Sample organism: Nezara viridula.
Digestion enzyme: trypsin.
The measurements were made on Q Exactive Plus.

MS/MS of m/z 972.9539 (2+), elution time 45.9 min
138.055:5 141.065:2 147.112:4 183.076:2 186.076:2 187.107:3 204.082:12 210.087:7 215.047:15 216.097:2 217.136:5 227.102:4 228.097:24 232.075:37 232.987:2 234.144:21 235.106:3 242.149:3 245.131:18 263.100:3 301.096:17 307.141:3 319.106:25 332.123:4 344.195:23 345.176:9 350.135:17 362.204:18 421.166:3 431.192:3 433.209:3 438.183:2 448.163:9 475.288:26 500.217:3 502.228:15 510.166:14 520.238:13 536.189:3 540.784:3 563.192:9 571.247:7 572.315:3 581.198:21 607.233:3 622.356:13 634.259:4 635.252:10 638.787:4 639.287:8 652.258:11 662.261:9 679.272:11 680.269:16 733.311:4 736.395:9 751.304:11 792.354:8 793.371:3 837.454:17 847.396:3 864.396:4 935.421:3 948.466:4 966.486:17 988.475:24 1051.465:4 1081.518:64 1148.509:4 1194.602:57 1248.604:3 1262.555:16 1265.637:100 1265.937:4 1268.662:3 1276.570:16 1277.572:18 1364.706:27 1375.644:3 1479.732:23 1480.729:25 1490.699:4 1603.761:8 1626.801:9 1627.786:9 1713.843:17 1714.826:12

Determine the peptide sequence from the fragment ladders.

Neutral precursor mass: 1943.893 Da, from m/z 972.9539 at charge 2+.

With water plus a proton (19.018) as the starting point, the y ladder from the C-terminus reads:
y1 147.112: +128.094 = K
y2 234.144: +87.032 = S
y3 362.204: +128.060 = Q
y4 475.288: +113.084 = L/I
y5 622.356: +147.068 = F
y6 736.395: +114.039 = N
y7 837.454: +101.059 = T
y8 966.486: +129.032 = E
y9 1081.518: +115.032 = D
y10 1194.602: +113.084 = L/I
y11 1265.637: +71.035 = A
y12 1364.706: +99.069 = V
y13 1479.732: +115.026 = D
y14 1626.801: +147.069 = F
y15 1713.843: +87.042 = S
From the last y ion up to MH+: 231.06 = a gap, perhaps A + C(+57.02)

With a proton (1.007) as the starting point, the b ladder from the N-terminus reads:
b2 232.075: +231.068 = a gap, perhaps A + C(+57.02)
b3 319.106: +87.031 = S
b5 581.198: +262.092 = a gap, perhaps D + F, or M + M
b6 680.269: +99.071 = V
b7 751.304: +71.035 = A
b8 864.396: +113.092 = L/I

Sequence with mass gaps: (231.068 Da)SFDVALDETNFLQSK. Any L could be I.

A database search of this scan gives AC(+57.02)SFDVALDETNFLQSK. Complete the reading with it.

AC(+57.02) weighs 231.068, for the gap of 231.068.
The whole peptide comes to 1943.893 Da, against 1943.893 measured.

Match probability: 0.99
Assigned peaks:
- 147.112: y1
- 234.144: y2
- 362.204: y3
- 475.288: y4
- 622.356: y5
- 736.395: y6
- 837.454: y7
- 966.486: y8
- 1081.518: y9
- 1194.602: y10
- 1265.637: y11
- 1364.706: y12
- 1479.732: y13
- 1626.801: y14
- 1713.843: y15
- 232.075: b2
- 319.106: b3
- 581.198: b5
- 680.269: b6
- 751.304: b7
- 864.396: b8
- 344.195: y3-H2O
- 345.176: y3-NH3
- 948.466: y8-H2O
- 1248.604: y11-NH3
- 301.096: b3-H2O
- 448.163: b4-H2O
- 563.192: b5-H2O
- 662.261: b6-H2O
- 204.082: a2
- 216.097: int. TN
- 235.106: int. SF
- 242.149: int. LQ
- 263.100: int. FD
- 332.123: int. SFD-H2O
- 350.135: int. SFD
- 433.209: int. FDVA
- 510.166: int. C(+57.02)SFD
- 1480.729: y13 isotope